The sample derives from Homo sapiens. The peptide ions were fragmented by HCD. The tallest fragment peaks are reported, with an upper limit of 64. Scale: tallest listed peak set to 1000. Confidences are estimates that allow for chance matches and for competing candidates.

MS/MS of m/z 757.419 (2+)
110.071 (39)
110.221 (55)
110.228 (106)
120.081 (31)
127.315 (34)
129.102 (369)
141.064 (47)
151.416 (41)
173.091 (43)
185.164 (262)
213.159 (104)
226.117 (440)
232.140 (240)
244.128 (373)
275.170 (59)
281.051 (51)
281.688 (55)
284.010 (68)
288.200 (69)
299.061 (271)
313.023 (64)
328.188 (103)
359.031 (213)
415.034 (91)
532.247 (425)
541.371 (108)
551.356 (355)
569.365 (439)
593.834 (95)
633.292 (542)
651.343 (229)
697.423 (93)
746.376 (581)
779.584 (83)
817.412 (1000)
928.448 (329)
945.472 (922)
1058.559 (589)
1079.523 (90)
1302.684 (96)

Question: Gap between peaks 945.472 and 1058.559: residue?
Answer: Taking the difference yields 113.087, in agreement with leucine or isoleucine (L/I), residue mass 113.084.

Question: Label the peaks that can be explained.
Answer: 232.14 y2+ +GR; 532.25 y5+ +GNE; 633.29 y6+ +T; 746.38 y7+ +L; 817.41 y8+ +A; 945.47 y9+ +Q; 1058.56 y10+ +L; 593.83 y11++ +K; 651.34 y12++ +D; 213.16 b2+ +LV; 328.19 b3+ +D; 569.37 b5+ +KL; 697.42 b6+ +Q; 928.45 y9-NH3+; 551.36 b5-H2O+; 185.16 a2+; 541.37 a5+; 244.13 internal-DK

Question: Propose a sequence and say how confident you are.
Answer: LVDKLQALTGNEGR
Reliability: high, 99%